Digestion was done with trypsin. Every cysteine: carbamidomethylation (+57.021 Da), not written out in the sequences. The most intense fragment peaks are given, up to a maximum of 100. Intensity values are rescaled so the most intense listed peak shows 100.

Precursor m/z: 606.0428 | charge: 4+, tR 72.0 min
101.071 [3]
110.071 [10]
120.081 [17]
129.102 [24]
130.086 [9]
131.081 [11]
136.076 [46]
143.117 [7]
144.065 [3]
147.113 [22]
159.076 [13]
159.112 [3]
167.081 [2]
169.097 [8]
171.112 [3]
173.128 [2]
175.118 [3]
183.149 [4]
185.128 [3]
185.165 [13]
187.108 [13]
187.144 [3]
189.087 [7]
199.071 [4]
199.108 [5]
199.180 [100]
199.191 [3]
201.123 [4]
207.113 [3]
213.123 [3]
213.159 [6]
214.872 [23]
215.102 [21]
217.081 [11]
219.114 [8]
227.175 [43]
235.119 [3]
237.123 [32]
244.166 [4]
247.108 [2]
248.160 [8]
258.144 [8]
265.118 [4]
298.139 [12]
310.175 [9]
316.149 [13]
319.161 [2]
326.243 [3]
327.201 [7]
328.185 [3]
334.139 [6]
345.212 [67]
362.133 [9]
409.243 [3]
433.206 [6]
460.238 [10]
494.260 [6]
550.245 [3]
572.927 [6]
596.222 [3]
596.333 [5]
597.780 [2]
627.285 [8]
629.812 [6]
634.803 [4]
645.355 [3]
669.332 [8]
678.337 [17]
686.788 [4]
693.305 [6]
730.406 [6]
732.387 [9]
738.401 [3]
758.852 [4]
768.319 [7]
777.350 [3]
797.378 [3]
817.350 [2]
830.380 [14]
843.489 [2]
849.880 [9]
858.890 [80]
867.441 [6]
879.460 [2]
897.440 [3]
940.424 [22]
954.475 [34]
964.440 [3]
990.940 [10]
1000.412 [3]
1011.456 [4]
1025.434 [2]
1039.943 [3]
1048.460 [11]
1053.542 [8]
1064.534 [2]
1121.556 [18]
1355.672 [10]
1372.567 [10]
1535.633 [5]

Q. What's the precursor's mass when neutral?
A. By the relation M = (m/z − 1.00728) × 4, M is 2420.142 Da.

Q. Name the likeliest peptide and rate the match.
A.
  IIVDTYGGSCPHGGGAFSGKDPTK - 99%

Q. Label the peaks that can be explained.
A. y1 147.113; y2 248.160; y3 345.212; y4 460.238; y6 645.355; y7 732.387; y8 879.460; y11 1064.534; y12 1121.556; y13(2+) 629.812; y14 1355.672; y14(2+) 678.337; y17(2+) 830.380; y18(2+) 858.890; y18(3+) 572.927; y19(2+) 940.424; y19(3+) 627.285; y20(2+) 990.940; y21(2+) 1048.460; b2 227.175; b3 326.243; y1-H2O 129.102; y1-NH3 130.086; y3-H2O 327.201; y3-NH3 328.185; y14-H2O(2+) 669.332; y18-H2O(2+) 849.880; y21-NH3(2+) 1039.943; a2 199.180; internal-PT-CO 171.112; internal-IV-CO 185.165; internal-VD-CO 187.108; internal-DT-CO 189.087; internal-DT-H2O 199.071; internal-PT 199.108; internal-IV 213.159; internal-VD 215.102; internal-DT 217.081; internal-AF 219.114; internal-PH 235.119; internal-TY-CO 237.123; internal-TY-H2O 247.108; internal-TY 265.118; internal-VDT-H2O 298.139; internal-VDT 316.149; imm H 110.071; imm F 120.081; imm Y 136.076